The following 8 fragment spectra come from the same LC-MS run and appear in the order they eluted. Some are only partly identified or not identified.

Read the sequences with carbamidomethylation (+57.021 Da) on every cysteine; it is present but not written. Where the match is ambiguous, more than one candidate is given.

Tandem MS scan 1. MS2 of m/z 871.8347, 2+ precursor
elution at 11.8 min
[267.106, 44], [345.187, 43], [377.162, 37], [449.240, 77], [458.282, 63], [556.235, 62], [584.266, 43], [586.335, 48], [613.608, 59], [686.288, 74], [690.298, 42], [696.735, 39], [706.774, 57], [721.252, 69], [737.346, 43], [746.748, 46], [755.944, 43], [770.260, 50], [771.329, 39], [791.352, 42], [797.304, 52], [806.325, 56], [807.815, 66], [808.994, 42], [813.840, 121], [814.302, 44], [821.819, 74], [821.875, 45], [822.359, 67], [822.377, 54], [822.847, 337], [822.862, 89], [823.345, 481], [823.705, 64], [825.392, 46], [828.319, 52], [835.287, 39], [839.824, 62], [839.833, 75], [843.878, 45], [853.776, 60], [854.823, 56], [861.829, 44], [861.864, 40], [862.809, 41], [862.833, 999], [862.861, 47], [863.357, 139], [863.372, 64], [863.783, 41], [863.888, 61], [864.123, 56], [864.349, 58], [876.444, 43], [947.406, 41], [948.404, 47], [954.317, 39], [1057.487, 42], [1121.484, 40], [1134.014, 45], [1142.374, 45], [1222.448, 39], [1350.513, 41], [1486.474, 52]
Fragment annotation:
862.833: parent-H2O++
823.345: parent-H3PO4++ isotope
822.847: parent-H3PO4++
839.833: parent-CH4SO++
556.235: y4
267.106: b2
1121.484: y10-H3PO4
954.317: b8-H2O
771.329: y6
377.162: b3-H2O
Sequence: EHQEM[+15.9949]DEGSQS[+79.9663]LEK
Assignment confidence: 0.70
Next best: EHQEM[+15.9949]DEGS[+79.9663]QSLEK (0.20)
The doubt is over which residue is modified.
Neutral mass: 1741.655 Da

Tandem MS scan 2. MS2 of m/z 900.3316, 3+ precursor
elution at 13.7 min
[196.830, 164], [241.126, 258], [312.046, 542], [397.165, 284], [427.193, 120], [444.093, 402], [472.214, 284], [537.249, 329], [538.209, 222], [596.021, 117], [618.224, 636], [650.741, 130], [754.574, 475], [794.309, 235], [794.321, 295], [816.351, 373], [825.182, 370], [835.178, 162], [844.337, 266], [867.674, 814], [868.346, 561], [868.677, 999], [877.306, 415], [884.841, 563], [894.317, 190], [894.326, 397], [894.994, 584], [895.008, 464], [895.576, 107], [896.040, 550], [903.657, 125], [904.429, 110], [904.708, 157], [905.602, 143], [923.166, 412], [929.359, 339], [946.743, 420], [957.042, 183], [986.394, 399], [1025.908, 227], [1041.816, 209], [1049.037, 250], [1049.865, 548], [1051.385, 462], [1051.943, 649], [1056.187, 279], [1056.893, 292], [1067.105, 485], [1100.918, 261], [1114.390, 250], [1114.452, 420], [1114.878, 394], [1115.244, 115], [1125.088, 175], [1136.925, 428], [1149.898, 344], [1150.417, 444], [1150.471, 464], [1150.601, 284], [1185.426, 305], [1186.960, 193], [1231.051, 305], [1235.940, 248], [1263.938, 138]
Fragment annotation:
867.674: parent-H3PO4+++
1049.865: y19++
877.306: y16++
894.326: parent-H2O+++
1149.898: y21++
929.359: b9-NH3
1185.426: y22++
472.214: b5
1100.918: y21-H3PO4++
1114.390: y20++
1235.940: y23++
1186.960: y23-H3PO4++
Sequence: NNTAAETEDDES[+79.9663]DGEDRGGGTS[+79.9663]GVR
Assignment confidence: 0.35
Next best: NNTAAETEDDESDGEDRGGGT[+79.9663]S[+79.9663]GVR (0.35); NNTAAETEDDES[+79.9663]DGEDRGGGT[+79.9663]SGVR (0.15)
The doubt is over which residue is modified.
Neutral mass: 2697.973 Da

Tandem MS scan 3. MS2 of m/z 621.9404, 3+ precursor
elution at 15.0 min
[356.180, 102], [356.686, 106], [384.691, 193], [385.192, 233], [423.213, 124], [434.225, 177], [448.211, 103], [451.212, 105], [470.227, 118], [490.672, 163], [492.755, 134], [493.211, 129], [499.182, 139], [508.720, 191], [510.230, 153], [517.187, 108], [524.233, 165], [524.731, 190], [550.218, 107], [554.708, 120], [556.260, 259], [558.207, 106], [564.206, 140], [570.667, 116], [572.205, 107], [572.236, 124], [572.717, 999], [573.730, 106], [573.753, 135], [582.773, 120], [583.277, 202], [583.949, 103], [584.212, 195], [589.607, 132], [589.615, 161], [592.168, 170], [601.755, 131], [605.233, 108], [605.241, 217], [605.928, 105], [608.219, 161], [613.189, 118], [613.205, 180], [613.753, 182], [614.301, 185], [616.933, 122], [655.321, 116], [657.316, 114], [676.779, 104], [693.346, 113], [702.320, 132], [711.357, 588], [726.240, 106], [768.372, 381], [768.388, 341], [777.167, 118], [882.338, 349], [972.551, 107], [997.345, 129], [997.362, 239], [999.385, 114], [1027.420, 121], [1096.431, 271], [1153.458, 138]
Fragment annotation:
711.357: y6
768.372: y7
882.338: b7
1096.431: b9
556.260: y10++
997.362: b8
384.691: y7++
614.301: y5
434.225: y8++
490.672: b8-NH3++
499.182: b8++
1153.458: b10
655.321: b6-H3PO4
693.346: y6-H2O
356.180: y6++
Sequence: RSNS[+79.9663]EVEDVGPTSHNR
Assignment confidence: 0.50
Next best: RS[+79.9663]NSEVEDVGPTSHNR (0.40)
The doubt is over which residue is modified.
Neutral mass: 1862.799 Da

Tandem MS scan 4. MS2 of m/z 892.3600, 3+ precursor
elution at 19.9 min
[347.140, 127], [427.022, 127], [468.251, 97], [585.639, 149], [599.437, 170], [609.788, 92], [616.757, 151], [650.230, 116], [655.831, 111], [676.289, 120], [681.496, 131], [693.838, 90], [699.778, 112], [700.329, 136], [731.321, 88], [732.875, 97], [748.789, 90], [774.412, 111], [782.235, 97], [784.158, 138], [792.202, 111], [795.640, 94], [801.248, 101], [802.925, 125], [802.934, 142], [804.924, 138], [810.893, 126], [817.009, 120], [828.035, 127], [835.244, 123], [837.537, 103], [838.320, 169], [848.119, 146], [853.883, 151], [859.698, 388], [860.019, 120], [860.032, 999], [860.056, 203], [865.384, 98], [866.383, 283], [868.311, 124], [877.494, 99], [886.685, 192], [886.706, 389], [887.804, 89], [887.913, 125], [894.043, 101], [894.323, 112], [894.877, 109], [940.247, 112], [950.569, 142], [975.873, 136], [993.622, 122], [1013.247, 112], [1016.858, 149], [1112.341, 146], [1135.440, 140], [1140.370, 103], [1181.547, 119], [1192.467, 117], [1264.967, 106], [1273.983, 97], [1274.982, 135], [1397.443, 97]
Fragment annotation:
860.032: parent-H3PO4+++ isotope
859.698: parent-H3PO4+++
886.685: parent-NH3+++
699.778: b11-NH3++
1264.967: b19++
865.384: y13++
1273.983: y19++
Sequence: KY[+79.9663]QEDSDPERSDY[+79.9663]EEQQLQK
Assignment confidence: 0.30
Next best: KYQEDS[+79.9663]DPERSDY[+79.9663]EEQQLQK (0.20); anything else (0.50)
The doubt is over which residue is modified.
Neutral mass: 2674.058 Da

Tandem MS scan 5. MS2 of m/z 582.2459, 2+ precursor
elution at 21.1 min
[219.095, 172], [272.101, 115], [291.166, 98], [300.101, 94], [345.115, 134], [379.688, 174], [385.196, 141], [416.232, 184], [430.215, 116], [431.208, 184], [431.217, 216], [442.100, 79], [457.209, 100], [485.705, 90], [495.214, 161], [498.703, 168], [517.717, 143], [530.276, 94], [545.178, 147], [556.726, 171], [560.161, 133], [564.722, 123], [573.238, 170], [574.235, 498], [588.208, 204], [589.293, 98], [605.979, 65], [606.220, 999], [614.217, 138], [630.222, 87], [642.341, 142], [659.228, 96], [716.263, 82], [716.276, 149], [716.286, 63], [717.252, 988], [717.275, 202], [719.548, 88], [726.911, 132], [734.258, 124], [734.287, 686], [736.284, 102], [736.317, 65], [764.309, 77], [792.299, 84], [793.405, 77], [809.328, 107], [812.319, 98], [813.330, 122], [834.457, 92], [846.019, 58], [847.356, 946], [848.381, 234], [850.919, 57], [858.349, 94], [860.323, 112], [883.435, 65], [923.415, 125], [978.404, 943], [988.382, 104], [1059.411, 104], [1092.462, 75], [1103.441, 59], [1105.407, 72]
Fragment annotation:
606.220: y4
717.252: y5-NH3
847.356: y6
978.404: y7
734.287: y5
588.208: y4-H2O
573.238: parent-H2O++
430.215: b4
300.101: b3-NH3
716.263: y5-H2O
1092.462: y8
Sequence: ANMLQEY[+79.9663]SK
Assignment confidence: 0.99
Neutral mass: 1162.477 Da; Order taken from the database: E6-K9

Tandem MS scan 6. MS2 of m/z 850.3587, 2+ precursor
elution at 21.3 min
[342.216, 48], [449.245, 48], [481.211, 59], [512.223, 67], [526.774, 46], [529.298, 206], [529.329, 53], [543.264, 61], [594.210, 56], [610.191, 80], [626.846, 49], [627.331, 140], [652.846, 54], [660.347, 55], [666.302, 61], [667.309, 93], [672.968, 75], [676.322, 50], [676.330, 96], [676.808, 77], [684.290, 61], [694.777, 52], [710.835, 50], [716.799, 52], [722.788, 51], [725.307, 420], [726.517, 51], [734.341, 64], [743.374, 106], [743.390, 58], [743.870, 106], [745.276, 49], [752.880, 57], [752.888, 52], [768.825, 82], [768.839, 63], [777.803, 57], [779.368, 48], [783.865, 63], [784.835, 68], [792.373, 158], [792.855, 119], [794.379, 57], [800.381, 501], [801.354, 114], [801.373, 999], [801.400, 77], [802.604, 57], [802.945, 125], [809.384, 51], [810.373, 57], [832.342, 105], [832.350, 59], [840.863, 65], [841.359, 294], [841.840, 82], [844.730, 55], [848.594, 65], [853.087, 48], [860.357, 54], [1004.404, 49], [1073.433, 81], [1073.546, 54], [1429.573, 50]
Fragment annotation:
801.373: parent-H3PO4++
725.307: y12++
841.359: parent-H2O++
529.298: y5
743.374: b7-H2O
768.825: y13++
841.840: parent-NH3++
1073.433: b9-H3PO4
716.799: y12-NH3++
676.322: y12-H3PO4++
1004.404: b8
Sequence: YSPTSPKY[+79.9663]S[+79.9663]PTSPK
Assignment confidence: 0.60
Next best: YSPTS[+79.9663]PKYS[+79.9663]PTSPK (0.20); YSPT[+79.9663]SPKYS[+79.9663]PTSPK (0.10); anything else (0.10)
The doubt is over which residue is modified.
Neutral mass: 1698.703 Da

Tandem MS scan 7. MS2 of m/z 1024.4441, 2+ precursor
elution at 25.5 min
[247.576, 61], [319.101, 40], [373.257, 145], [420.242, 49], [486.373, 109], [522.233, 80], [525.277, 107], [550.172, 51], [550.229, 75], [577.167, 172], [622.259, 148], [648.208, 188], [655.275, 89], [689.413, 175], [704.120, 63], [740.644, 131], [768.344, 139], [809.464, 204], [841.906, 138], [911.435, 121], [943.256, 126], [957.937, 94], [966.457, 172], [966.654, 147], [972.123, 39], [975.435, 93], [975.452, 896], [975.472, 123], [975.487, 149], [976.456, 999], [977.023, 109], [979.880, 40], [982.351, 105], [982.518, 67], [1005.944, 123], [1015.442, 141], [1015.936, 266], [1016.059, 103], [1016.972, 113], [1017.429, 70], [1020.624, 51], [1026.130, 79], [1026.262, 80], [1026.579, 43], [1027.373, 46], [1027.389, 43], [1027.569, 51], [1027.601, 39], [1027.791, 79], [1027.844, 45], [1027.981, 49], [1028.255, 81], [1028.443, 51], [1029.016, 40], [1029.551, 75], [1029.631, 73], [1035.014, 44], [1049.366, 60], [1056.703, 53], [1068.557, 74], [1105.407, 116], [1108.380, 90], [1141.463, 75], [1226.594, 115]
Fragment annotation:
975.452: parent-H3PO4++
1015.936: parent-NH3++
809.464: y7
648.208: b7
577.167: b6
373.257: y3
1015.442: parent-H2O++
841.906: y18++
1226.594: y12
550.229: b7-H3PO4
1068.557: y10
1049.366: b12-H2O
Sequence: [-17.0265]-QSS[+79.9663]GPGASSGTSGDHGELVVR
Assignment confidence: 0.60
Next best: [-17.0265]-QS[+79.9663]SGPGASSGTSGDHGELVVR (0.25); anything else (0.15)
The doubt is over which residue is modified.
Neutral mass: 2046.874 Da

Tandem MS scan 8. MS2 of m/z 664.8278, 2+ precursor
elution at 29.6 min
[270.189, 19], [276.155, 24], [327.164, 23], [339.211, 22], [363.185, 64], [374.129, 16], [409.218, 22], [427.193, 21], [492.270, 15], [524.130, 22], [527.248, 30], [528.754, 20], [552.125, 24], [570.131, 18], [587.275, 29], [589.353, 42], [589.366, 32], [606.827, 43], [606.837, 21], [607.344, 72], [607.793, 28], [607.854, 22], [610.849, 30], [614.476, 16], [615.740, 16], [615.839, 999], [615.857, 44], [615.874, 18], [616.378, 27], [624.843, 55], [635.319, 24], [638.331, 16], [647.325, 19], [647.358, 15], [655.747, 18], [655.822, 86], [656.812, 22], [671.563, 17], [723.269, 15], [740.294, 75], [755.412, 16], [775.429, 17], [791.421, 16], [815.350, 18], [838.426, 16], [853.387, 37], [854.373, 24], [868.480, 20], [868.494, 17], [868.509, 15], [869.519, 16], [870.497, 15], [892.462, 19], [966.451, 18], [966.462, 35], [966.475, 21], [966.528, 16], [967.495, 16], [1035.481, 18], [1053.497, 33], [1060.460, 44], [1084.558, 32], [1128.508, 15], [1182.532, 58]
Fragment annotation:
615.839: parent-H3PO4++
655.822: parent-H2O++
740.294: b6
363.185: y3
1182.532: b10
589.353: y5
853.387: b7
966.462: b8
1053.497: b9
1084.558: b10-H3PO4
527.248: b9++
276.155: y2
339.211: b3-H3PO4
427.193: b7++
892.462: y8
270.189: b2
1035.481: b9-H2O
868.494: b8-H3PO4
791.421: y7
755.412: b7-H3PO4
723.269: b6-NH3
Sequence: RIS[+79.9663]TSDILSEK
Assignment confidence: 0.95
Neutral mass: 1327.641 Da; Order taken from the database: R1-I2, S5-D6

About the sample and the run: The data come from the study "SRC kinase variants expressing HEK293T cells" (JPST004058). The sample comes from Homo sapiens. HEK293T cells expressing GFP-fused SRC kinase domain variants were compared with GFP-only control cells. Phosphopeptides were enriched and analysed by phosphoproteomics to study the effects of the variants. Sample conditions: strain: HEK293T; material: cell lysate; extract: TiO2 phosphopeptide enrichment. The peptides result from digestion with trypsin.